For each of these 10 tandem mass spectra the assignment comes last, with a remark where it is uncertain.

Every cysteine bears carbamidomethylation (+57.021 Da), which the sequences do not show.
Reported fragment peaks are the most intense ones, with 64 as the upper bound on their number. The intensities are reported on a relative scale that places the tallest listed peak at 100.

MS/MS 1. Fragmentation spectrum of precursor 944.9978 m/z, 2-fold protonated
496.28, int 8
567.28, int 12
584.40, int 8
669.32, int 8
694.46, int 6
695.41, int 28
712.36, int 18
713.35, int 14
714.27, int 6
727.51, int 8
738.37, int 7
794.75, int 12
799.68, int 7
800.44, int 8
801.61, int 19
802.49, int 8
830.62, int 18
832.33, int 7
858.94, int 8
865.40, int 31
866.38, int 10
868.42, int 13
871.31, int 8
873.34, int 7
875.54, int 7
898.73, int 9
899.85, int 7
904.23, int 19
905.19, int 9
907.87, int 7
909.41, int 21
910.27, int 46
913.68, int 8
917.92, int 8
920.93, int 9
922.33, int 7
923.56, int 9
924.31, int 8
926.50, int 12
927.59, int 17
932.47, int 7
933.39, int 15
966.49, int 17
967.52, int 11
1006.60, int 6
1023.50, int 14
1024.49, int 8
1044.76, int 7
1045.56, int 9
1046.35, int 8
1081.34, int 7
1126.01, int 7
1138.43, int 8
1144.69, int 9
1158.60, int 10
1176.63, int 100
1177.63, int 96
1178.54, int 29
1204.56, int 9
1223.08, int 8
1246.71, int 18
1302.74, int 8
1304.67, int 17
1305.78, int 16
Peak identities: {"496.28": "b5-NH3", "567.28": "b6-NH3", "584.40": "b6", "669.32": "y5", "694.46": "b7-H2O", "695.41": "b7-NH3", "712.36": "b7", "830.62": "y15++", "865.40": "y7", "866.38": "y7 iso1", "966.49": "y8", "967.52": "y8 iso1", "1006.60": "b10-NH3", "1023.50": "b10", "1024.49": "b10 iso1", "1158.60": "y10-H2O", "1176.63": "y10", "1304.67": "y11", "1305.78": "y11 iso1"}
Proposed peptide: DLLGNAQPITPVMLDYK selected as M+1
Confidence: highly likely, 90%
Modified residues: none | Formula: C85H138N20O26S | Species: Ceratopteris richardii | Order not shown by the fragments: D1-L2, L3-A6, P8-I9, P11-V12, M13-K17

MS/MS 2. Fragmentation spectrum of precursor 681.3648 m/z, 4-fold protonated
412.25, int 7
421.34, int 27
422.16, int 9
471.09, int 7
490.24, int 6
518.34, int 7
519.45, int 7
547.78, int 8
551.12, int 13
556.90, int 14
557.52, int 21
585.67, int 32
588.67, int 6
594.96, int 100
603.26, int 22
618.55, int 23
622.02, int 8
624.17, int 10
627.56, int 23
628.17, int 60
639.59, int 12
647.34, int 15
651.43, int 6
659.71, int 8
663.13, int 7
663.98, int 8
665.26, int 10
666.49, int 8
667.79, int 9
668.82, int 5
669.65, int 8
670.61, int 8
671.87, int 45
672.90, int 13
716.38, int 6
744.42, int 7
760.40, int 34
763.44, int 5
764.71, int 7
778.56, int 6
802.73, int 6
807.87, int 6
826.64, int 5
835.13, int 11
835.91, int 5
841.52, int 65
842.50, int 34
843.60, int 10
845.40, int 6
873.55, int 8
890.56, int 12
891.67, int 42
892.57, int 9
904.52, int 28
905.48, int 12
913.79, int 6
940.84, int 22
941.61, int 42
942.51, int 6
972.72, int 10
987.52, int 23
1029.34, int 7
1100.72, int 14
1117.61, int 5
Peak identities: {"421.34": "y7++ or b4-H2O", "594.96": "b16+++", "627.56": "y11++", "647.34": "b6-H2O", "665.26": "b6", "744.42": "y6", "760.40": "b7-H2O", "835.13": "b15++", "841.52": "y7", "842.50": "y7 iso1", "891.67": "b16++", "940.84": "b17++ or y8", "972.72": "y17++", "1029.34": "y18++"}
Proposed peptide: HGDEIILSEAEHHSLIVPWQLVAK selected as M+1
Confidence: almost certain, 99%
Modified residues: none | Formula: C124H193N33O36 | Species: Ceratopteris richardii | Order not shown by the fragments: H1-I6, S8-H13, S14-L15, W19-K24

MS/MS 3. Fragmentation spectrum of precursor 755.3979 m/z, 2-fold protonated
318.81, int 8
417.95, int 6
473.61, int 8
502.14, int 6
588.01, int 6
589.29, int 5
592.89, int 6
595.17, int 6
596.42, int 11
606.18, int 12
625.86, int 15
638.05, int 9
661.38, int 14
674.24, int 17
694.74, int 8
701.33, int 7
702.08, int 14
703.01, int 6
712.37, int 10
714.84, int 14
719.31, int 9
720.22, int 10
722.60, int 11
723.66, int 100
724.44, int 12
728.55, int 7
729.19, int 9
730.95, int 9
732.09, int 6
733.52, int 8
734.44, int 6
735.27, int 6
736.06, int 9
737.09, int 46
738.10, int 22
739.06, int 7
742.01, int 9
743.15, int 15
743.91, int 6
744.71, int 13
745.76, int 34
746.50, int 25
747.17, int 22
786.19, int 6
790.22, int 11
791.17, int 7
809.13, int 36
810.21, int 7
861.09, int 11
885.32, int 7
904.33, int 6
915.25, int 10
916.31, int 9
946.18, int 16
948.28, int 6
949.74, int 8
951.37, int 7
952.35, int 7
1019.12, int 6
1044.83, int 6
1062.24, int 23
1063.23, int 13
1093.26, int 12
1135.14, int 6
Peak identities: none
Proposed peptide: no reliable match

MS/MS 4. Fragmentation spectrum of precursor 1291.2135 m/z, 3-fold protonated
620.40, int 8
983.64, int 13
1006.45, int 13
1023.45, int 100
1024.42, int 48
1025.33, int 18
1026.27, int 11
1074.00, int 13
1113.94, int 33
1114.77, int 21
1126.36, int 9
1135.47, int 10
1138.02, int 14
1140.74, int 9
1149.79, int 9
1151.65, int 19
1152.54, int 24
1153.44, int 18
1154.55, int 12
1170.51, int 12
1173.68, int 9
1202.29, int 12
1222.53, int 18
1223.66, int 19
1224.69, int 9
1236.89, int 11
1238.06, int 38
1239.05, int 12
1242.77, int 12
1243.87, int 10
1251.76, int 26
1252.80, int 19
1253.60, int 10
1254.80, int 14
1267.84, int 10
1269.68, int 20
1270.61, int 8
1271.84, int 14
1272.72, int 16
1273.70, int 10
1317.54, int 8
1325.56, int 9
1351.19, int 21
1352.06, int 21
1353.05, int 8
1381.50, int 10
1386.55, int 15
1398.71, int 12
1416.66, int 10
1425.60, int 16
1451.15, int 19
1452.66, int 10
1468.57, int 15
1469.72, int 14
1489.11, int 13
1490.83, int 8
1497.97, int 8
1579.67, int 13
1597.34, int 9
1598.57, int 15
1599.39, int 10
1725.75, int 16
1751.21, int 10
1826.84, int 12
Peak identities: {"1006.45": "y9-NH3 or b9-NH3", "1023.45": "y9 or b9", "1074.00": "y20++", "1135.47": "y10-NH3", "1138.02": "y21++", "1152.54": "y10", "1170.51": "b10", "1223.66": "y11", "1224.69": "y11 iso1", "1238.06": "y23++", "1269.68": "b11", "1270.61": "b11 iso1", "1386.55": "y12", "1468.57": "b13", "1469.72": "b13 iso1", "1489.11": "y27++", "1579.67": "b14-H2O", "1597.34": "y29++", "1725.75": "b15"}
Proposed peptide: SVAYEEESQFVQAEQGETDDGDAYAQ[Deamidated]PEETYGEAK
Confidence: less likely, 30%
Runners-up: SVAYEEESQ[Deamidated]FVQAEQGETDDGDAYAQPEETYGEAK (less likely, 10%); SVAYEEESQFVQAEQ[Deamidated]GETDDGDAYAQPEETYGEAK (less likely, 5%); SVAYEEESQFVQAEQGETDDGDAYAQPEETYGEAK selected as M+1 (less likely, 5%); something unlisted (about even, 50%)

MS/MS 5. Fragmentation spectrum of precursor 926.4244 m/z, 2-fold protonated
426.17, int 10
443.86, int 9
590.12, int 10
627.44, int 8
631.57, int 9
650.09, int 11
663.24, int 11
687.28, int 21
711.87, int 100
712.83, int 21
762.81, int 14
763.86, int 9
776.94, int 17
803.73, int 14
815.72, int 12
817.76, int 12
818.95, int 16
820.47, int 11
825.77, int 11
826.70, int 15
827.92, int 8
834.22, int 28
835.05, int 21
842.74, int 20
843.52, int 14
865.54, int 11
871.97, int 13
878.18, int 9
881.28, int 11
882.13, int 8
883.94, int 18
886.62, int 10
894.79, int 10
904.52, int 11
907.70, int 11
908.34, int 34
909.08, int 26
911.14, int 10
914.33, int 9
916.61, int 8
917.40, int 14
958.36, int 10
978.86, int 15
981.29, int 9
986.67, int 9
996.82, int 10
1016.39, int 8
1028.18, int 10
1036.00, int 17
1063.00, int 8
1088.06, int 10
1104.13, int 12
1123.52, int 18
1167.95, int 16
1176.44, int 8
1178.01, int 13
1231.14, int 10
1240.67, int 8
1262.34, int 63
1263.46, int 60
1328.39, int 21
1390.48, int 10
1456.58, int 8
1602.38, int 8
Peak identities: {"1456.58": "y13"}
Proposed peptide: CSFEGYQDTLYALAGR selected as M+1
Confidence: less likely, 35%
Runners-up: something unlisted (more likely than not, 65%)

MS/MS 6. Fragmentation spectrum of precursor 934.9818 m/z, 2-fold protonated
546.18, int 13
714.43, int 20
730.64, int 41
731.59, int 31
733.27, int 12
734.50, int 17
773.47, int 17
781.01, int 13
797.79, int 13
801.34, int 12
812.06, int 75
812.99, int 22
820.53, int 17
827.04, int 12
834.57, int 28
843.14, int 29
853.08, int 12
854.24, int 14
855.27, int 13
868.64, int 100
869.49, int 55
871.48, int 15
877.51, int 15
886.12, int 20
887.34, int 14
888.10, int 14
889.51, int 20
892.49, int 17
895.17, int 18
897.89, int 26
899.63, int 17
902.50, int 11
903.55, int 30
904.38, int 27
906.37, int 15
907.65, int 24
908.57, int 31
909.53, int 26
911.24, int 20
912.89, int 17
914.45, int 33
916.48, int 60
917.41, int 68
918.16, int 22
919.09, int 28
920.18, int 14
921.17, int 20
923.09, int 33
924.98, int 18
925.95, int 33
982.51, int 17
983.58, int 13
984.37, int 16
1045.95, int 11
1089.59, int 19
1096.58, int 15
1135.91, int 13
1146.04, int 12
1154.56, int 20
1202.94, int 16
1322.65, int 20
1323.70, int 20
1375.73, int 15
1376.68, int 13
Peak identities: {"546.18": "y4", "730.64": "b13++", "734.50": "y12++", "773.47": "y6", "812.06": "b14++", "834.57": "y14++", "868.64": "b15++ or y7-H2O", "925.95": "precursor-H2O++", "982.51": "b9", "983.58": "b9 iso1", "1322.65": "b12", "1323.70": "b12 iso1"}
Proposed peptide: SLTVHELSDINIHYIN selected as M+1
Confidence: almost certain, 98%
Modified residues: none | Formula: C83H130N22O27 | Species: Ceratopteris richardii | Order not shown by the fragments: S1-L2, T3-V4, H5-D9, N11-I12, I15-N16

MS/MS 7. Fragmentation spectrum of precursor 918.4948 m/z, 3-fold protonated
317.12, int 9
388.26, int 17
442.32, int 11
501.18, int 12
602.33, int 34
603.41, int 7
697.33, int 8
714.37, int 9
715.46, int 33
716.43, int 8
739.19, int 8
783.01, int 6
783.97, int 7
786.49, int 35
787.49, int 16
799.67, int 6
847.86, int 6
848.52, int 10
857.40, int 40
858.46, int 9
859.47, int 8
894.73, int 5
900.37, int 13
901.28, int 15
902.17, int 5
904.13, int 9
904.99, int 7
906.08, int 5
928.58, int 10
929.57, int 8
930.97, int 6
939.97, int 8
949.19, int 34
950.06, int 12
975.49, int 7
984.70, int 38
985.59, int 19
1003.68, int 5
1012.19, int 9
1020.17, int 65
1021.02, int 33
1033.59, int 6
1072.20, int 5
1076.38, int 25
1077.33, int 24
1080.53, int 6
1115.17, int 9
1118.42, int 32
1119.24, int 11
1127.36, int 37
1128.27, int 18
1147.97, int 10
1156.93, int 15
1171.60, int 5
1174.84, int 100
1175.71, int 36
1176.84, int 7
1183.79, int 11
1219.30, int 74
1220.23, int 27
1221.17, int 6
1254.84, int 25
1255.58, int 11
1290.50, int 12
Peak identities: {"317.12": "y3", "388.26": "y4", "442.32": "b5", "501.18": "y5", "602.33": "y6", "603.41": "y6 iso1", "714.37": "b8", "715.46": "y7", "716.43": "y7 iso1", "786.49": "y8", "787.49": "y8 iso1", "847.86": "b18-H2O++", "857.40": "y9 or b18++", "928.58": "y10", "939.97": "b20-H2O++", "949.19": "b20++", "975.49": "b21-H2O++", "984.70": "b21++", "1020.17": "b22++", "1080.53": "b12", "1127.36": "b24++", "1156.93": "y24++", "1174.84": "b25-H2O++", "1183.79": "b25++", "1219.30": "b26++", "1254.84": "b27++", "1290.50": "b28++"}
Proposed peptide: N[Deamidated]GVAVGNTPGVLTETTAELAAALTLAAAR
Confidence: about even, 60%
Runners-up: something unlisted (about even, 40%)

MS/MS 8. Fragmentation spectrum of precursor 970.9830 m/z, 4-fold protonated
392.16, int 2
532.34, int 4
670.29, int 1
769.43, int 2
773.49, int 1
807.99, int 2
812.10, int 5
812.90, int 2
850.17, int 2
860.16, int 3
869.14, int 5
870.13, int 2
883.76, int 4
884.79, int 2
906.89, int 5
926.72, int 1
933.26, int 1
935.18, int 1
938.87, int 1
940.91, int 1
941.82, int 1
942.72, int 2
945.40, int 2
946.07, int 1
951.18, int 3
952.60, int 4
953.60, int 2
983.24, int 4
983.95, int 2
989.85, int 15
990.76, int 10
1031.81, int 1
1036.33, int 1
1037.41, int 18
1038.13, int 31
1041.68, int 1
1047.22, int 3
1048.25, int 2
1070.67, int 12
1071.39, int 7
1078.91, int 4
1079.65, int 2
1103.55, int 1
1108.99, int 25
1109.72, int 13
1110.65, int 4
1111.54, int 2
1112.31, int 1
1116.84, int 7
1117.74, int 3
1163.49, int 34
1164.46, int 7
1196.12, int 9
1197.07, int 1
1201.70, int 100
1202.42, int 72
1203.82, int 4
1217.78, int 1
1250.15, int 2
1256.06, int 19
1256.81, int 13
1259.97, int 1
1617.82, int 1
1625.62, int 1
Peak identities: {"392.16": "b3", "532.34": "y4", "769.43": "b6", "812.10": "y22+++", "951.18": "b16++", "989.85": "y18++", "1037.41": "y28+++", "1038.13": "y19-H2O++", "1047.22": "y19++", "1070.67": "y29+++", "1108.99": "y30+++", "1201.70": "y32+++", "1256.06": "y33+++"}
Proposed peptide: IYDYDVYNDLGNPDKDPDLARPILGGSQQLPYPR selected as M+3
Confidence: highly likely, 85%
Runners-up: IYDYDVYNDLGNPDKDPDLARPILGGSQ[Deamidated]QLPYPR selected as M+2 (less likely, 5%)
Modified residues: none | Formula: C174H261N45O56 | Species: Ceratopteris richardii | Order not shown by the fragments: Y7-N12, P13-K15, P17-L30, P31-R34

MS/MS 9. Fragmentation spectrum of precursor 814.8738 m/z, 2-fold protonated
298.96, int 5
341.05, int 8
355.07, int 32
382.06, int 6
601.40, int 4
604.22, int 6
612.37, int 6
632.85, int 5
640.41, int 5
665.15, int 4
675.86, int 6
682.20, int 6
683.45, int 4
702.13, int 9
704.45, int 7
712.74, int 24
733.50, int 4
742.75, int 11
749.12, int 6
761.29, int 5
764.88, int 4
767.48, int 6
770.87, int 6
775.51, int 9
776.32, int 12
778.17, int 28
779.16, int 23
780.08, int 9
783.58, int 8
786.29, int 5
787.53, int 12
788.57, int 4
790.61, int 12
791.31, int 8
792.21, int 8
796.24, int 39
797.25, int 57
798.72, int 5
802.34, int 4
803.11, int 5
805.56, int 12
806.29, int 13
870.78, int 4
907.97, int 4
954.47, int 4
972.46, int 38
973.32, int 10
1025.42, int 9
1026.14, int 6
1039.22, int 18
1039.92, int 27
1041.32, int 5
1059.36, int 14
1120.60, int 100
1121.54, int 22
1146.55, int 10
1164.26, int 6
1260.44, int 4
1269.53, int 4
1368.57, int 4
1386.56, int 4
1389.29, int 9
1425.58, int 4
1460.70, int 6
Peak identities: {"604.22": "y6", "776.32": "y8", "954.47": "y10-H2O", "972.46": "y10", "973.32": "y10 iso1", "1025.42": "b11", "1059.36": "y11", "1146.55": "y12", "1260.44": "y13", "1368.57": "b15-NH3", "1460.70": "y15"}
Proposed peptide: APAENSSPVGN[Deamidated]GSSEPK
Confidence: almost certain, 98%
Modified residues: deamidation on N11 | Formula: C66H105N19O29 | Species: Ceratopteris richardii | Order not shown by the fragments: A1-P2, A3-E4, P8-V9, G10-N11, G12-K17

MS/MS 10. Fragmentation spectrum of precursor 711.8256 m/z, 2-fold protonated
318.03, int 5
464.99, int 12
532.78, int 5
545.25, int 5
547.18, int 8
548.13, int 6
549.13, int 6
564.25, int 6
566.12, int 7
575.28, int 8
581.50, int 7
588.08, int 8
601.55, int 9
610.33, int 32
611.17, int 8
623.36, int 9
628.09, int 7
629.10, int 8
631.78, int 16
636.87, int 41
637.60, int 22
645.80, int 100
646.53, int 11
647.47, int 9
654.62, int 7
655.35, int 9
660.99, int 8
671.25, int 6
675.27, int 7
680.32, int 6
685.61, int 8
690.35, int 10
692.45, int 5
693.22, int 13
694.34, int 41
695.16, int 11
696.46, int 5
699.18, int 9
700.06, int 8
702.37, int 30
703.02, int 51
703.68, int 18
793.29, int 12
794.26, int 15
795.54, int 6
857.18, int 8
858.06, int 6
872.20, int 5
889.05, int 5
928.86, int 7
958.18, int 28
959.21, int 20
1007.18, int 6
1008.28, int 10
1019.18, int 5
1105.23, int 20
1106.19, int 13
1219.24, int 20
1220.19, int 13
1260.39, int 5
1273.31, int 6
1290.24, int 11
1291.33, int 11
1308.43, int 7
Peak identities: {"318.03": "y3", "464.99": "y4", "610.33": "b10++", "645.80": "b11++", "703.02": "precursor-H2O++", "857.18": "b7", "872.20": "y7-NH3", "889.05": "y7", "958.18": "b8", "959.21": "b8 iso1", "1105.23": "b9", "1106.19": "b9 iso1", "1219.24": "b10", "1220.19": "b10 iso1", "1273.31": "b11-NH3", "1290.24": "b11"}
Proposed peptide: AYGIEHWTFNAN
Confidence: almost certain, 99%
Modified residues: none | Formula: C66H87N17O19 | Peptide ends: one end was not made by the enzyme | Order not shown by the fragments: A1-E5, H6-W7

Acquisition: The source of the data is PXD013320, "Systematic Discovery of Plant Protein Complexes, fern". The sample was prepared from Ceratopteris richardii. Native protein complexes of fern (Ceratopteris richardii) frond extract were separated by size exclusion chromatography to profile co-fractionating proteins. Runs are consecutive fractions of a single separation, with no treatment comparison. Proteins were cut into peptides with trypsin. The instrument in this experiment was Orbitrap Fusion. Fragment m/z values are accurate only to about 0.5.